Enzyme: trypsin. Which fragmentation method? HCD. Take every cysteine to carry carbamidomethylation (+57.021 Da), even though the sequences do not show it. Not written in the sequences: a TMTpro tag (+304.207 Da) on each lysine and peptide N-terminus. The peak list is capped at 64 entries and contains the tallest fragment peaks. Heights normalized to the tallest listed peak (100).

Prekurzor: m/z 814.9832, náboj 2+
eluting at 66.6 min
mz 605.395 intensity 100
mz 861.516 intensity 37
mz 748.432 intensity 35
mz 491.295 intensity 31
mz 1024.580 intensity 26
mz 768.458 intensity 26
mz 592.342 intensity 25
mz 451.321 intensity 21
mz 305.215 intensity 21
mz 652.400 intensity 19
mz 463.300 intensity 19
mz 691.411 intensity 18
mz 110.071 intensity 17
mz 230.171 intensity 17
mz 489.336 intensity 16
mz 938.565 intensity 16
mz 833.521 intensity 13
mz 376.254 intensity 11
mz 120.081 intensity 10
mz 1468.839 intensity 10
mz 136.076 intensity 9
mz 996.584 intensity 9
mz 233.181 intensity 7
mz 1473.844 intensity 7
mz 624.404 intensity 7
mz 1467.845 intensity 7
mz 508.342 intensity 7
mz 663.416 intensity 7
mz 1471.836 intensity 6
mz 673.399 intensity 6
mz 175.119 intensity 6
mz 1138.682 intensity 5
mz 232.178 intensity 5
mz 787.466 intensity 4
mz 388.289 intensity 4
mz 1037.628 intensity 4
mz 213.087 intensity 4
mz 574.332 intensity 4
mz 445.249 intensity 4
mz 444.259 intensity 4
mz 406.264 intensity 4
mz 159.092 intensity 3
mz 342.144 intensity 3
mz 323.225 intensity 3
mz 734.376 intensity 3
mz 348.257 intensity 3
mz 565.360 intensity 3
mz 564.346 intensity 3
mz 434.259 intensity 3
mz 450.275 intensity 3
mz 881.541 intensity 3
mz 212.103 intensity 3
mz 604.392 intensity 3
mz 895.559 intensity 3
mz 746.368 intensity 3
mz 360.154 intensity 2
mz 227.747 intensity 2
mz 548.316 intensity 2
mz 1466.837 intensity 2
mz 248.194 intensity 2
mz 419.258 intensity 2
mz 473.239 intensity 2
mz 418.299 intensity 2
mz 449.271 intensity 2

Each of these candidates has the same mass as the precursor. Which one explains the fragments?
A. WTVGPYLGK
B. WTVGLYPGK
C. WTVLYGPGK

Result: B, WTVGLYPGK. Matched b and y ions stand at 10 for A, 14 for B and 10 for C.

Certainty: 0.99
Ions assigned:
- y1+, 451.321
- y2+, 508.342
- y3+, 605.395
- y4+, 768.458
- y5+, 881.541
- y6+, 938.565
- y7+, 1037.628
- y8+, 1138.682
- b1+, 491.295
- b2+, 592.342
- b3+, 691.411
- b4+, 748.432
- b5+, 861.516
- b6+, 1024.580
- b2-H2O+, 574.332
- b3-H2O+, 673.399
- a1+, 463.300
- a2+, 564.346
- a3+, 663.416
- a5+, 833.521
- a6+, 996.584
- Imm-Y, 136.076
- Imm-W, 159.092
- intact tag, 305.215